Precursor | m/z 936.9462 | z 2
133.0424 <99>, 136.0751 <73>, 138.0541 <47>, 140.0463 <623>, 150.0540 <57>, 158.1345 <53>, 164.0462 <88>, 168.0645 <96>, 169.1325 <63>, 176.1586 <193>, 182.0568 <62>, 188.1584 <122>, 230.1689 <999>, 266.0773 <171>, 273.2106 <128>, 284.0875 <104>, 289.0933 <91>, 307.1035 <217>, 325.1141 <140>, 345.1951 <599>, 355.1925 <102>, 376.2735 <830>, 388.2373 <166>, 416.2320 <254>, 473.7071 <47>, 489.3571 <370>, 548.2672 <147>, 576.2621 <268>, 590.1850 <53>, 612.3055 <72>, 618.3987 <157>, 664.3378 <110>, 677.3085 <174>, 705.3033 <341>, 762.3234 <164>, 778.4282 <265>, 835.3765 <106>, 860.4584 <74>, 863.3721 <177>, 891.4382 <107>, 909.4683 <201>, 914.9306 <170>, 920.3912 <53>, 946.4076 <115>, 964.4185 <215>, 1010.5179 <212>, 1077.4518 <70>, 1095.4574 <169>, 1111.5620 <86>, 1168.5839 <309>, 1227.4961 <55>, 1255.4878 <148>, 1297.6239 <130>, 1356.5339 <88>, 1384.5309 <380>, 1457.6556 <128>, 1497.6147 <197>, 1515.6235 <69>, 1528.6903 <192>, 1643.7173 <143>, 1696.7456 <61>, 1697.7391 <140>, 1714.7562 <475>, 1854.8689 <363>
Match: [TMT6plex]-DAC[Carbamidomethyl]EGTTMC[Carbamidomethyl]EIK[TMT6plex]
Chance of being right: 99%
Alternative assignments: none
Modified residues: a TMT 6/10/11-plex tag on the N-terminus, carbamidomethylation on C3, carbamidomethylation on C9 and a TMT 6/10/11-plex tag on K12
Mass error: -2.9 ppm
Cleavages seen: 11 of 11
Protein: SUEL-type lectin domain-containing protein (NEMVEDRAFT_v1g232014, A7RMJ6)
Protein positions: 207-218
Precursor neutral mass: 1871.878 Da
Peaks accounted for: {"immonium C(cam)": 133.0424, "intact tag": 230.1689, "b1": 345.1951, "y1": 376.2735, "a2": 388.2373, "b2": 416.2320, "y2": 489.3571, "a3": 548.2672, "b3": 576.2621, "y3": 618.3987, "a4": 677.3085, "b4": 705.3033, "b5": 762.3234, "y4": 778.4282, "a6": 835.3765, "b6": 863.3721, "y5": 909.4683, "b7-H2O": 946.4076, "b7": 964.4185, "y6": 1010.5179, "b8-H2O": 1077.4518, "b8": 1095.4574, "y7": 1111.5620, "y8": 1168.5839, "a9": 1227.4961, "b9": 1255.4878, "y9": 1297.6239, "a10": 1356.5339, "b10": 1384.5309, "y10": 1457.6556, "b11": 1497.6147, "y11": 1528.6903}

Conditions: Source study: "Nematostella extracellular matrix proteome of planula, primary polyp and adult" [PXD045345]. The origin of the sample is Nematostella vectensis. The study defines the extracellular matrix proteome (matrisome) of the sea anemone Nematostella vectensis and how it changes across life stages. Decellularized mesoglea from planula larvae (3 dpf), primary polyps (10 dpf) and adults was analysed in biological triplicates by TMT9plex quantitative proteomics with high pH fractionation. Experimental condition: material: decellularized mesoglea (extracellular matrix). Proteins were subjected to digestion with trypsin. The spectra were recorded on Q Exactive.